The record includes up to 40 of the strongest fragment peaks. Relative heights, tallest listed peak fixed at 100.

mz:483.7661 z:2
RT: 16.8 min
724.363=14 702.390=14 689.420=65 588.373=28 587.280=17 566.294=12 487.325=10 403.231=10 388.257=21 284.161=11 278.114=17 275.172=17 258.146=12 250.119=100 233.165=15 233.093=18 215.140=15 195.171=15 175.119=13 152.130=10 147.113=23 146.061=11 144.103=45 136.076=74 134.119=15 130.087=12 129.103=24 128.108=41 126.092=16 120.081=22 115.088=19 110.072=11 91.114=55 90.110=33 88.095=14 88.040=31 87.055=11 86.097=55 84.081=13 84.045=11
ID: NYTTVLQK
Reliability: confident
Next best: none
Chemical formula: C43H71N11O14
Calculated monoisotopic mass: 965.5182 Da
Precursor error: -0.6 ppm
Cleavages seen: 6 of 7
Neutral mass: 965.518 Da
Residues whose order the peaks leave open: N1-Y2
Ion assignments: 147.113 y1 | 275.172 y2 | 388.257 y3 | 487.325 y4 | 588.373 y5 | 689.420 y6 | 278.114 b2 | 129.103 y1-H2O | 130.087 y1-NH3 | 258.146 y2-NH3 | 87.055 a1 | 250.119 a2 | 84.045 imm(Q-NH3) | 84.081 imm(K-NH3) | 86.097 imm(L/I) | 136.076 imm(Y)

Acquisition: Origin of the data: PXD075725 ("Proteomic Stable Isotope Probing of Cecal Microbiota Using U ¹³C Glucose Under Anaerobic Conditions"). Conditions of this sample: organism: mouse cecal microbiota; treatment: 100% U-13C glucose labelling; medium: deoxygenated M9 medium with 0.3 g/L sodium thioglycolate; setting: anaerobic incubation. Cleavage enzyme: trypsin. Data were collected with HCD fragmentation on Orbitrap Fusion Lumos.